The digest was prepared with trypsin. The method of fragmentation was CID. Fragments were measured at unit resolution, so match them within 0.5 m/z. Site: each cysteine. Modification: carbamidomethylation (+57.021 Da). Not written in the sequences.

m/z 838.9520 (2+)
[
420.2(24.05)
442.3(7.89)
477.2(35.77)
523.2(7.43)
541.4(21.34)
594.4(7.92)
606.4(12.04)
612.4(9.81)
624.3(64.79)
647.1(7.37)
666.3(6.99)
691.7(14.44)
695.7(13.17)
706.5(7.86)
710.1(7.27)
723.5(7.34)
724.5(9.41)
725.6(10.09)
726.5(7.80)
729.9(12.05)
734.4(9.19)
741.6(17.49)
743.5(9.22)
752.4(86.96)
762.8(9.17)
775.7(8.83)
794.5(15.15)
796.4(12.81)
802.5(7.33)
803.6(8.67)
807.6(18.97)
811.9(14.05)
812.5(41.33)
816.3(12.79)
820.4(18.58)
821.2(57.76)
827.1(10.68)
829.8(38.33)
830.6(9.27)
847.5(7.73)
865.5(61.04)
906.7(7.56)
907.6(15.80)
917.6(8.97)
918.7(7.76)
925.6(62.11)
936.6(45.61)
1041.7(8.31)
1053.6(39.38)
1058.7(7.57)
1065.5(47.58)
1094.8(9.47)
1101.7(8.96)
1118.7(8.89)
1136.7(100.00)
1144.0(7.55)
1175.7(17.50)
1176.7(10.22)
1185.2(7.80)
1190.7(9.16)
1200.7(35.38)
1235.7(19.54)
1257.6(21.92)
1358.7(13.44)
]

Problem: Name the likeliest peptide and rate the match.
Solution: LSQLVAEAIQFGTSGR (prob. 99%)

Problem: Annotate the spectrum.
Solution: {"420.2": "y4", "477.2": "y5", "624.3": "y6", "752.4": "y7", "865.5": "y8", "936.6": "y9", "1065.5": "y10", "1136.7": "y11", "1235.7": "y12", "442.3": "b4", "541.4": "b5", "612.4": "b6", "741.6": "b7", "812.5": "b8", "925.6": "b9", "1053.6": "b10", "1200.7": "b11", "1257.6": "b12", "1358.7": "b13", "606.4": "y6-H2O", "734.4": "y7-H2O", "847.5": "y8-H2O", "523.2": "b5-H2O", "594.4": "b6-H2O", "723.5": "b7-H2O", "724.5": "b7-NH3", "794.5": "b8-H2O", "907.6": "b9-H2O", "829.8": "parent-H2O²⁺"}

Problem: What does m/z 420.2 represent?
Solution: The signal at m/z 420.2 is annotated y4: the last 4 residues (TSGR), charge 1+.